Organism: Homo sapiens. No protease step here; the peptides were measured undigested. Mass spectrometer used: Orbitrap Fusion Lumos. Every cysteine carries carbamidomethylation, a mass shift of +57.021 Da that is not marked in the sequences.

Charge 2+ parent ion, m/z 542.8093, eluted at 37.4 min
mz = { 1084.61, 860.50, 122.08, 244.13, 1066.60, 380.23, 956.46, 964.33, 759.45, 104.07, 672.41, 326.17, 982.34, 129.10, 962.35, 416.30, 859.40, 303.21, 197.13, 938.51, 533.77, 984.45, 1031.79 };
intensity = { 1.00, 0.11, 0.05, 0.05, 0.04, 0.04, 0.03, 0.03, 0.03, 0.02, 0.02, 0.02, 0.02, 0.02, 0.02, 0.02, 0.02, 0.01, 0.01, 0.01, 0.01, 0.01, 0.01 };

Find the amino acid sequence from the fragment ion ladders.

A precursor at m/z 542.8093 with charge 2+ means a neutral mass of 1083.604 Da.

y series, read from the C-terminus, beginning at water plus a proton (19.018):
y2 303.21: +284.19 = perhaps K + R (order unknown)
y3 416.30: +113.09 = L/I
y5 672.41: +256.11 = tentatively Q + Q
y6 759.45: +87.04 = S
y7 860.50: +101.05 = T
Step from the final y ion to the whole peptide (MH+): 224.11 = a stretch of undetermined residues

b fragments, read from the N-terminus, starting with one proton (1.007):
b(n) 326.17: +325.16 = a stretch of undetermined residues
b(n) 938.51: +612.34 = a stretch of undetermined residues
How far from the last b ion to MH+ minus water? 128.09 = K

Across the two ladders, b 938.51 to the complement of y 303.21: 156.10 = R

Partial sequence: [gap 224.11]TS[gap 256.11]LRK. I and L are not distinguished.

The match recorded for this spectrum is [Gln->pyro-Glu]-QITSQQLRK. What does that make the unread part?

[Gln->pyro-Glu]-QI weighs 224.116, for the gap of 224.11.
QQ weighs 256.117, for the gap of 256.11.
Its calculated mass is 1083.604 Da, and the precursor gives 1083.604.

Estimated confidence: 99%
Labelled peaks:
- y1-H2O, 129.10
- a2, 197.13
- y2, 303.21
- b3, 326.17
- y6++, 380.23
- y3, 416.30
- y5, 672.41
- y6, 759.45
- y7, 860.50
- b8, 938.51
- prec, 1084.61